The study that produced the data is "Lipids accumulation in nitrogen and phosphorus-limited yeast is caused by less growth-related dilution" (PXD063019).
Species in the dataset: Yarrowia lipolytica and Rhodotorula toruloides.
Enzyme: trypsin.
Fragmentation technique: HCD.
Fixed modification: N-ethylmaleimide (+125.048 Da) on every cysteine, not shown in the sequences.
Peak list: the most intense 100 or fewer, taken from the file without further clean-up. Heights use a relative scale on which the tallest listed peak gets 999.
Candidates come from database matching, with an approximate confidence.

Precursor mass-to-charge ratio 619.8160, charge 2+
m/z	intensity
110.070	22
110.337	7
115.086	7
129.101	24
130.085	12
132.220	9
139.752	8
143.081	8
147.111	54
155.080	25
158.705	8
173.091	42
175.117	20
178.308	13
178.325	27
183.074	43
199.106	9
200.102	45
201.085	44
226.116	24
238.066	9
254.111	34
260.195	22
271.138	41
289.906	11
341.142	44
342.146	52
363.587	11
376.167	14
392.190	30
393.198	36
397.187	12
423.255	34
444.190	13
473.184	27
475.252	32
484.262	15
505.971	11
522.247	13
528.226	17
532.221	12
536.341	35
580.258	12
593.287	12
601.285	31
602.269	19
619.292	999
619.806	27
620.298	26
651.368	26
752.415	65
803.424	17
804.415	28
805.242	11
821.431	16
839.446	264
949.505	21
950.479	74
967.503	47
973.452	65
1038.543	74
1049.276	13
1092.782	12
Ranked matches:
* EAAQSTDLYIK (firm)
Modified residues: none; Elemental formula: C54H87N13O20; Precursor error: -1.3 ppm; Matched intensity: 37%; Bonds covered: 9 of 10; Order not fixed by the main ion series: E1-A2
Interpreted peaks: 147.11 = y1; 260.20 = y2; 423.26 = y3; 536.34 = y4; 651.37 = y5; 752.42 = y6; 839.45 = y7; 967.50 = y8; 484.26 = y8++; 1038.54 = y9; 201.09 = b2; 129.10 = y1-H2O; 130.09 = y1-NH3; 821.43 = y7-H2O; 950.48 = y8-NH3; 475.25 = y8-H2O++; 183.07 = b2-H2O; 254.11 = b3-H2O; 173.09 = a2; 115.09 = int AA-CO; 143.08 = int AA; 200.10 = int AQ; 271.14 = int AAQ